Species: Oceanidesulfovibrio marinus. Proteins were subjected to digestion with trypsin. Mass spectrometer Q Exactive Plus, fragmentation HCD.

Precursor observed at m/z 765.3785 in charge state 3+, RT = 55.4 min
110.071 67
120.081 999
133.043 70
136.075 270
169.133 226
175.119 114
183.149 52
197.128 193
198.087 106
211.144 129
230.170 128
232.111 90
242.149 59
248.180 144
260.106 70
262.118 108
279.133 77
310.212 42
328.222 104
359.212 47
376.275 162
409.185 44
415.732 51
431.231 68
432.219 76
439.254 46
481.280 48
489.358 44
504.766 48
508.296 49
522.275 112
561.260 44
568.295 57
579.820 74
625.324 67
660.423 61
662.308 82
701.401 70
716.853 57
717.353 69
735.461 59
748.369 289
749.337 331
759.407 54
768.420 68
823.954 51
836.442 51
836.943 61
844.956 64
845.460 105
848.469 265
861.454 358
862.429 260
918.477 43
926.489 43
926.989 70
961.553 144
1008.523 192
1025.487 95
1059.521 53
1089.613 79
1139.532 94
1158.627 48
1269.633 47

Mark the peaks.
imm F (120.081), imm Y (136.075), y1 (175.119), cleaved tag (230.170), int(FN) (262.118), b1 (359.212), int(FFN) (409.185), y3 (432.219), b2 (522.275), y4 (561.260), y5 (662.308), b4 (748.369), y6 (749.337), b5 (861.454), y7 (862.429), b6 (1008.523), y8 (1025.487), y9 (1139.532), b8 (1269.633)

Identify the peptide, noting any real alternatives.
(tmt)-EYPEIFFNYLSTEQER - confident

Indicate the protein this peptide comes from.
Choline dehydrogenase (betA, A0ABX6NM91), residues 403 to 418.

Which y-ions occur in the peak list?
y1, y3, y4, y5, y6, y7, y8 and y9.